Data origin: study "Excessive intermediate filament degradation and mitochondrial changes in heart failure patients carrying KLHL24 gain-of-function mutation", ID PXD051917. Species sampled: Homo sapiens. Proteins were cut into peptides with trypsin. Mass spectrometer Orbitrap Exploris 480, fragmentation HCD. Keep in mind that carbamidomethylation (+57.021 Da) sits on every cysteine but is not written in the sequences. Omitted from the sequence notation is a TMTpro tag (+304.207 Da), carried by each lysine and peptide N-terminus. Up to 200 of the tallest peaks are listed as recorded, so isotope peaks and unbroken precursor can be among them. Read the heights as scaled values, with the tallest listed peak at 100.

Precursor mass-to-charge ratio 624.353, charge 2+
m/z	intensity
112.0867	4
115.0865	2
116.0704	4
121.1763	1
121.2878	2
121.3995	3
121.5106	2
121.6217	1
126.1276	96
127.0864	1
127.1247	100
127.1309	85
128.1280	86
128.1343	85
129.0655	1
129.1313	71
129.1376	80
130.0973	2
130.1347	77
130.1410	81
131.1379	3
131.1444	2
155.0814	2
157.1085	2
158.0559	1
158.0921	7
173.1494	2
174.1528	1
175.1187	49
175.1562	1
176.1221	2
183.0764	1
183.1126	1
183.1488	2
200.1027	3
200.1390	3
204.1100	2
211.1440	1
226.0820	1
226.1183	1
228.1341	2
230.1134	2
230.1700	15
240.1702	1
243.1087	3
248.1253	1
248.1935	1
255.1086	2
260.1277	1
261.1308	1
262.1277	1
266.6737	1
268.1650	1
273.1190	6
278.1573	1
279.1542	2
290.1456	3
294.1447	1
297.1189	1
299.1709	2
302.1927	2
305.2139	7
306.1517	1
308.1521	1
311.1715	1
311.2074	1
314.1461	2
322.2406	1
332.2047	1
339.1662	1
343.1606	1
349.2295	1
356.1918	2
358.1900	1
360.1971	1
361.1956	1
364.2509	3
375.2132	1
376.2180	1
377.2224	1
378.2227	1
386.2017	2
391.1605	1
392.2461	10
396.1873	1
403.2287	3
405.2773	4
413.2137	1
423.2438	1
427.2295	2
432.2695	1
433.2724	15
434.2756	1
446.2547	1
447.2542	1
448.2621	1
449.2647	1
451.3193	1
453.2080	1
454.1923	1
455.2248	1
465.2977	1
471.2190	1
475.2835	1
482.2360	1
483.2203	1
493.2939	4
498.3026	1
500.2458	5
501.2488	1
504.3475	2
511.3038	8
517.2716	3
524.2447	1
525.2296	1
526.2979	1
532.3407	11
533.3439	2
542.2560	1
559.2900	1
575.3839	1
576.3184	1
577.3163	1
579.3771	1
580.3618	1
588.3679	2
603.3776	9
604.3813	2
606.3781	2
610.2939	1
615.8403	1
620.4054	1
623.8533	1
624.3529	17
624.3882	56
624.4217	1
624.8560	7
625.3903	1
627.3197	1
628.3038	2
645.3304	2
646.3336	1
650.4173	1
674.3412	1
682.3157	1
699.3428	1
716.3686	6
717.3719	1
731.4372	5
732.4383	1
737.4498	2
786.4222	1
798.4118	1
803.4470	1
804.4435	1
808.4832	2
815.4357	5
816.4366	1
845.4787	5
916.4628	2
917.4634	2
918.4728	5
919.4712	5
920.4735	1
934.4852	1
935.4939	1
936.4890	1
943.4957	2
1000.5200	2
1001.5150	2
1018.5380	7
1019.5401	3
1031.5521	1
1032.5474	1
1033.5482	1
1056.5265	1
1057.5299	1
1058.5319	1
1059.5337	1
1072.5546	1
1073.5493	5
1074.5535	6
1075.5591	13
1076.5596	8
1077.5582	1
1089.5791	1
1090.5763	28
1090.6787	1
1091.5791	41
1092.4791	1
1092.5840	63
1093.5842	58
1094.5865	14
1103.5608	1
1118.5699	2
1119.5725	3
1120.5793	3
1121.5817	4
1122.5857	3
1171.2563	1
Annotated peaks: 175.12: y1, 290.15: y2, 403.23: y3, 517.27: y4, 645.33: y5, 716.37: y6, 815.44: y7, 433.27: b1, 532.34: b2, 603.38: b3, 731.44: b4, 845.48: b5, 157.11: y1-H2O, 158.09: y1-NH3, 273.12: y2-NH3, 386.20: y3-NH3, 500.25: y4-NH3, 627.32: y5-H2O, 628.30: y5-NH3, 699.34: y6-NH3, 798.41: y7-NH3, 405.28: a1, 504.35: a2, 575.38: a3, 615.84: prec-NH3^2, 624.35: prec^2, 299.17: internal-VAQ, 314.15: internal-AQN, 343.16: internal-NLD, 356.19: internal-QNL, 413.21: internal-VAQN, 427.23: internal-AQNL, 471.22: internal-QNLD, 112.09: Imm-R-NH3, 305.21: intact tag, 126.13: reporter ion, 127.12: reporter ion, 127.13: reporter ion, 128.13: reporter ion, 128.13: reporter ion, 129.13: reporter ion, 129.14: reporter ion, 130.13: reporter ion, 130.14: reporter ion, 131.14: reporter ion, 131.14: reporter ion, 176.12: y1+i, 434.28: b1+i, 501.25: y4-NH3+i, 533.34: b2+i, 604.38: b3+i, 624.86: prec^2+i, 646.33: y5+i, 717.37: y6+i, 732.44: b4+i, 816.44: y7+i
Suggested sequence: QVAQNLDR (prob. 0.99)
Molecular formula: C46[13C]7H91N15[15N]2O17
Intensity explained: 66%
Bond coverage: 7 of 7
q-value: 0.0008
Taxon: Homo sapiens
Observed mass: 1246.691 Da